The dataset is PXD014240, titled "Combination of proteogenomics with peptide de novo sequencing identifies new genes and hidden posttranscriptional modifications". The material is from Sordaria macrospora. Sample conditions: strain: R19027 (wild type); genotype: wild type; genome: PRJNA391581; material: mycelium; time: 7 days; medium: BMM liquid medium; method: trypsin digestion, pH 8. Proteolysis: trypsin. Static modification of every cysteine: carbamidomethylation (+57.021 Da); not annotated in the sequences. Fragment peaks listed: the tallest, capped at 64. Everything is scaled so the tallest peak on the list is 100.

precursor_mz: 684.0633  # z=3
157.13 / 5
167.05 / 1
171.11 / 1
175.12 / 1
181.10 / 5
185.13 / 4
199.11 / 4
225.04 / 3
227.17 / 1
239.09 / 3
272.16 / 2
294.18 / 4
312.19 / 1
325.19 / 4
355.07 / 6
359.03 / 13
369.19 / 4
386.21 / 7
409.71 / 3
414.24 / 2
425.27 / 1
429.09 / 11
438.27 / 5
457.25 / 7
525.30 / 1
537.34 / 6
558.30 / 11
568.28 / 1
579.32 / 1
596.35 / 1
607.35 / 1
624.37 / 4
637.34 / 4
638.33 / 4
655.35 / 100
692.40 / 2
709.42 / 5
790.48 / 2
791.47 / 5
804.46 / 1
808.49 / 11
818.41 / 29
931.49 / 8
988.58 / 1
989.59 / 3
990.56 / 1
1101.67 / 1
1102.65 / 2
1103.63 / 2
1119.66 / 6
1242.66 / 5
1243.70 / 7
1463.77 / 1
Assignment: ALSPLNLVPTLIYPTAPNR (secure, 99%)
Modifications: none
Mass error: +2.8 ppm
Bond coverage: 11 of 18
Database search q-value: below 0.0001
From protein: Serine hydrolase domain-containing protein (SMACR_09108, A0A8S8ZE70)
Protein's organism: Sordaria macrospora
Precursor neutral mass: 2049.168 Da
Stretches of unproven order: A1-L2, P4-L7, P9-L11, P17-N18
Annotation: [(175.12, "y1"), (386.21, "y3"), (457.25, "y4"), (558.30, "y5"), (655.35, "y6"), (818.41, "y7"), (409.71, "y7++"), (931.49, "y8"), (185.13, "b2"), (272.16, "b3"), (709.42, "b7"), (808.49, "b8"), (1119.66, "b11"), (369.19, "y3-NH3"), (637.34, "y6-H2O"), (638.33, "y6-NH3"), (579.32, "b6-NH3"), (692.40, "b7-NH3"), (790.48, "b8-H2O"), (791.47, "b8-NH3"), (988.58, "b10-H2O"), (1101.67, "b11-H2O"), (1102.65, "b11-NH3"), (171.11, "internal PT-CO"), (181.10, "internal PT-H2O"), (199.11, "internal PT"), (227.17, "internal LI"), (294.18, "internal PTL-H2O"), (312.19, "internal PTL"), (325.19, "internal PLN"), (425.27, "internal PTLI"), (438.27, "internal PLNL"), (537.34, "internal PLNLV")]